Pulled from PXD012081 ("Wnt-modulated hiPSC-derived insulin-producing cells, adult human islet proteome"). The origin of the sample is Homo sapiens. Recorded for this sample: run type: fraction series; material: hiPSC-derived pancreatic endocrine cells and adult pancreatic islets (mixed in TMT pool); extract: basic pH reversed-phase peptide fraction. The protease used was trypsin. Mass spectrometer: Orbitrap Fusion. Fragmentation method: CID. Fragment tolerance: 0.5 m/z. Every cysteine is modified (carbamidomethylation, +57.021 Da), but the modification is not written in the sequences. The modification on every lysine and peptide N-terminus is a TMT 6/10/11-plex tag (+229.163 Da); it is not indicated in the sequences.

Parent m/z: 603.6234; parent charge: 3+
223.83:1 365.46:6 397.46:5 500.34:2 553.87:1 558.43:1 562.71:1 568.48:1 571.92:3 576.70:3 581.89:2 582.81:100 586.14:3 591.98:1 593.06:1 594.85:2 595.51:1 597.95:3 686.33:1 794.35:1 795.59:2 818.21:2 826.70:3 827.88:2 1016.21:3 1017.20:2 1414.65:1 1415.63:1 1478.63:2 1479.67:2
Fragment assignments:
m/z 397.46: y(6)^2+
m/z 686.33: b(4)
m/z 1478.63: b(11)
m/z 597.95: prec-18^3+
Peptide: AQAWSQDM[+15.9949]AEDRR
How sure: strong
Molecular formula: C71[13C]4H118N23[15N]O26S | Theoretical neutral mass: 1807.8474 Da | Precursor error: +0.5 ppm | Bond coverage: 3 of 12 | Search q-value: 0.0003 | Source protein: Cullin-7 (CUL7, Q14999) | Protein positions: 993-1005 | Species: Homo sapiens | Observed mass: 1807.848 Da